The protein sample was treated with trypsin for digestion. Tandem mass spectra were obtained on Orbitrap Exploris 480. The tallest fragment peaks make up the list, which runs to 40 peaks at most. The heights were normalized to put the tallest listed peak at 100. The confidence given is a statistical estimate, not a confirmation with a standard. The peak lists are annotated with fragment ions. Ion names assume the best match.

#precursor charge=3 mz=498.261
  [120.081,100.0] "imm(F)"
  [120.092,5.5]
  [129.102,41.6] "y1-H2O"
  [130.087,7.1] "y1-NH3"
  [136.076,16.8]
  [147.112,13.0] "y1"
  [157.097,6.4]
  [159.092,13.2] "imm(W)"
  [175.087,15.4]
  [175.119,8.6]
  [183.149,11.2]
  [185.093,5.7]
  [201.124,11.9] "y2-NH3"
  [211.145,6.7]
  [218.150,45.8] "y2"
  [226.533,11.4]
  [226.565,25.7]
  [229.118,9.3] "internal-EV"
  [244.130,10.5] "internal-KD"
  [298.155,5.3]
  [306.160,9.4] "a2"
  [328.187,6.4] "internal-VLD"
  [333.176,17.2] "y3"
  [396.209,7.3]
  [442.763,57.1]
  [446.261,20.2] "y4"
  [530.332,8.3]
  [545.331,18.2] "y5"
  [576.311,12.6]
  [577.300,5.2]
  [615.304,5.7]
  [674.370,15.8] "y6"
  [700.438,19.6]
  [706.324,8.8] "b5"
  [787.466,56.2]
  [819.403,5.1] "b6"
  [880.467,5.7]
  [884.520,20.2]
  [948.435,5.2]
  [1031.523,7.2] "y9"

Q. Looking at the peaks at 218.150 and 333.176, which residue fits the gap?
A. The spacing of 115.026 matches aspartate (D), whose residue mass is 115.027.

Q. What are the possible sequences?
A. FWKDELEVLDAK, probability 99%

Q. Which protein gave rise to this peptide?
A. Beta-galactosidase (Ferpe_0848, H9UBS1), residues 512 to 523.

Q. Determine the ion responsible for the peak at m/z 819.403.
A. The peak at m/z 819.403 belongs to b6, i.e. the first 6 residues (FWKDEL), charge 1+.

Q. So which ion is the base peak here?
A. Ion imm(F) is the peak at m/z 120.081: the immonium ion of phenylalanine.

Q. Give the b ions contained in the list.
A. b5 and b6.